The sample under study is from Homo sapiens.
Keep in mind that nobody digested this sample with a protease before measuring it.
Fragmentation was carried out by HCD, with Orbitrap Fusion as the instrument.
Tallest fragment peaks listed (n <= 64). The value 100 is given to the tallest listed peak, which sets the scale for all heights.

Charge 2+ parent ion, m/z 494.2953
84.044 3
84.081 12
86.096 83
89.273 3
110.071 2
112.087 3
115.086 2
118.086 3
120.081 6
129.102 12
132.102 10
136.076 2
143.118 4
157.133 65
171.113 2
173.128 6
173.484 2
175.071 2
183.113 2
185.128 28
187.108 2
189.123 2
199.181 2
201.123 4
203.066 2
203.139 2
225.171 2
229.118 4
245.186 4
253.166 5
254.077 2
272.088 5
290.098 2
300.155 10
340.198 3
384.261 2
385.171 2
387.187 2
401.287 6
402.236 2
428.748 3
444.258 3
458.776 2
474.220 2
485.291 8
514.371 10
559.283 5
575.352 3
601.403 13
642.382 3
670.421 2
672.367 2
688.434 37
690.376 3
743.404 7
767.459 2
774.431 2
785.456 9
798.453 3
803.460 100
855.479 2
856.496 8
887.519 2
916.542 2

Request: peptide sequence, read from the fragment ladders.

The precursor has m/z 494.2953 and charge 2+, which gives a neutral mass of 986.576 Da.

y series read C-terminus first; origin at water plus a proton (19.018):
y1 132.102: +113.084 = L/I
y2 245.186: +113.084 = L/I
y3 401.287: +156.101 = R
y4 514.371: +113.084 = L/I
y5 601.403: +87.032 = S
y6 688.434: +87.031 = S
y7 803.460: +115.026 = D
y8 916.542: +113.082 = L/I
Last y ion to MH+: 71.04 = A

b series | from N-terminus | start H+ (1.007):
b2 185.128: +184.121 = possibly A + L/I
b3 300.155: +115.027 = D
b4 387.187: +87.032 = S
b5 474.220: +87.033 = S
b7 743.404: +269.184 = possibly L/I + R
b8 856.496: +113.092 = L/I
MH+ - H2O - last b ion: 113.08 = L/I

Spectrum assigned to ALDSSLRLL (calc. 986.576 Da). The ladders do not distinguish L from I.

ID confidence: secure, 99%
Peaks accounted for: 803.460 -> y7 | 86.096 -> imm. L/I | 157.133 -> a2 | 688.434 -> y6 | 185.128 -> b2 | 601.403 -> y5 | 514.371 -> y4 | 132.102 -> y1 | 300.155 -> b3 | 785.456 -> y7-H2O | 856.496 -> b8 | 485.291 -> p-H2O^2 | 743.404 -> b7 | 173.128 -> internal SL-CO | 401.287 -> y3 | 272.088 -> internal DSS-H2O | 201.123 -> internal SL | 229.118 -> internal LD | 245.186 -> y2 | 444.258 -> internal SSLR | 428.748 -> b8^2 | 112.087 -> imm. R-NH3 | 203.066 -> internal DS | 384.261 -> y3-NH3 | 670.421 -> y6-H2O | 916.542 -> y8 | 387.187 -> b4 | 474.220 -> b5 | 458.776 -> y8^2 | 175.071 -> internal SS | 290.098 -> internal DSS | 183.113 -> internal SL-H2O | 402.236 -> y7^2